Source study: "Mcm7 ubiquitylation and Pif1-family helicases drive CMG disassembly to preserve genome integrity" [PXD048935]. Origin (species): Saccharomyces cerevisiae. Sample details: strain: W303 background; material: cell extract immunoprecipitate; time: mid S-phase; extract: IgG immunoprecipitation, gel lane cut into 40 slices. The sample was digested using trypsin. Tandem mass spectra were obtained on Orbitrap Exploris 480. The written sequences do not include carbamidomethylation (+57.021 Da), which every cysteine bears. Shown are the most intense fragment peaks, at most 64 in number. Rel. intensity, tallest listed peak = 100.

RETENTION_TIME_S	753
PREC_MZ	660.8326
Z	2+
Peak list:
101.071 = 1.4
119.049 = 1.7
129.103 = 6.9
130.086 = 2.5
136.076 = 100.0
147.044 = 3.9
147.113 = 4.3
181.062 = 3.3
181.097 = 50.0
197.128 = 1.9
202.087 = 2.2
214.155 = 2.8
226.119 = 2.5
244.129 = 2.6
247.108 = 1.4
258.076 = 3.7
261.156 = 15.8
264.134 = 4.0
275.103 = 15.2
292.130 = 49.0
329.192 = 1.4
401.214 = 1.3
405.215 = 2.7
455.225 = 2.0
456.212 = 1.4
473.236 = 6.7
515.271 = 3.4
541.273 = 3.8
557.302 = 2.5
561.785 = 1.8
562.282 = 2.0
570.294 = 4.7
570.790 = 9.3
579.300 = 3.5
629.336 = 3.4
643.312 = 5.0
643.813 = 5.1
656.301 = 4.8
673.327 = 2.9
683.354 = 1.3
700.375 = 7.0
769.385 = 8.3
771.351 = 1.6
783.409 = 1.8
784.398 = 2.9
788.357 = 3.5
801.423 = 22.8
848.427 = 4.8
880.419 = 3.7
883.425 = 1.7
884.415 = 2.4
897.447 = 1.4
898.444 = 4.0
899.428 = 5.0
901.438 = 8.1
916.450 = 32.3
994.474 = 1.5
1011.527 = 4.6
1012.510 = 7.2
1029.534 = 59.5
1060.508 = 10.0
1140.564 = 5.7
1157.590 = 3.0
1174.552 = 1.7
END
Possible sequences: {"YQLDTARPDNK": 0.99}
Molecular formula: C56H89N17O20
Calculated mass: 1319.6470 Da
Mass error: +2.8 ppm
Bond coverage: 9 of 10
Protein match: Protein DIA2 (DIA2, Q08496)
Organism: Saccharomyces cerevisiae
Cleavage: one end was not made by the enzyme
Explained peaks: 147.11 (y1), 261.16 (y2), 473.24 (y4), 629.34 (y5), 700.38 (y6), 801.42 (y7), 401.21 (y7(2+)), 916.45 (y8), 1029.53 (y9), 515.27 (y9(2+)), 1157.59 (y10), 579.30 (y10(2+)), 292.13 (b2), 405.22 (b3), 848.43 (b7), 1060.51 (b9), 1174.55 (b10), 129.10 (y1-H2O), 130.09 (y1-NH3), 244.13 (y2-NH3), 455.23 (y4-H2O), 456.21 (y4-NH3), 683.35 (y6-NH3), 783.41 (y7-H2O), 784.40 (y7-NH3), 898.44 (y8-H2O), 899.43 (y8-NH3), 1011.53 (y9-H2O), 1012.51 (y9-NH3), 1140.56 (y10-NH3), 570.29 (y10-H2O(2+)), 570.79 (y10-NH3(2+)), 275.10 (b2-NH3), 264.13 (a2), 329.19 (internal TAR), 101.07 (imm Q), 136.08 (imm Y)